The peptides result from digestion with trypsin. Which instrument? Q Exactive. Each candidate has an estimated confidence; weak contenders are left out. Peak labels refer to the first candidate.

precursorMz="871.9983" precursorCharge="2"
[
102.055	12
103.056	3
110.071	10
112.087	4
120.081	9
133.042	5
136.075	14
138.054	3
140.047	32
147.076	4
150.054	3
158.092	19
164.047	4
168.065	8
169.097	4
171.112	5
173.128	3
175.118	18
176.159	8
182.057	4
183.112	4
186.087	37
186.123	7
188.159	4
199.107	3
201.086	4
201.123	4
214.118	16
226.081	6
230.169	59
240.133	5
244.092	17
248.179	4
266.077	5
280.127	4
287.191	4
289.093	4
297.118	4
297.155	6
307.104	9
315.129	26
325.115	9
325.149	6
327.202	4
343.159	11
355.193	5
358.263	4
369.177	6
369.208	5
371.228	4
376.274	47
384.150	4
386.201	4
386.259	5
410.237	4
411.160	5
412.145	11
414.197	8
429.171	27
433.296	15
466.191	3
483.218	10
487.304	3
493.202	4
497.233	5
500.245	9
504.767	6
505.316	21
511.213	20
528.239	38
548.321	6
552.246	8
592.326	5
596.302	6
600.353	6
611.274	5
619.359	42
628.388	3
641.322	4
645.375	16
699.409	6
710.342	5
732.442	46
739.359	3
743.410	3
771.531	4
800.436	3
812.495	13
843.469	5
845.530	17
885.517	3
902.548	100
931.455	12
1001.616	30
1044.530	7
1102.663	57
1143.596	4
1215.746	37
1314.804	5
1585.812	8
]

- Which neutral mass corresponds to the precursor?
  Take the m/z, subtract 1.00728, multiply what remains by 2, and you get 1741.982 Da.

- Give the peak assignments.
  902.548 (y6) | 230.169 (cleaved tag) | 1102.663 (y8) | 376.274 (y1) | 732.442 (y4) | 619.359 (y3) | 528.239 (b5) | 186.087 (b2) | 1215.746 (y9) | 1001.616 (y7) | 429.171 (b4) | 315.129 (b3) | 505.316 (y2) | 511.213 (b5-17) | 158.092 (a2) | 244.092 (internal EN) | 845.530 (y5) | 214.118 (internal NV) | 102.055 (immonium E) | 343.159 (internal ENV) | 412.145 (b4-17) | 500.245 (a5) | 414.197 (internal AENV) | 186.123 (internal NV-28) | 226.081 (internal EN-18) | 325.149 (internal ENV-18) | 1314.804 (y10) | 171.112 (internal GI) | 411.160 (b4-18) | 201.123 (internal TV) | 327.202 (internal NVI) | 201.086 (internal AE) | 297.118 (b3-18) | 183.112 (internal TV-18) | 641.322 (b6) | 371.228 (internal ITVG) | 358.263 (y1-18) | 173.128 (internal TV-28) | 885.517 (y6-17) | 487.304 (y2-18)

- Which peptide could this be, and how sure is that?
  NAENVITVGILNEK[TMT6plex]
Certainty: 99%

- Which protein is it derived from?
  5'-nucleotidase (NEMVEDRAFT_v1g243427, A7S7S9), residues 273 to 286.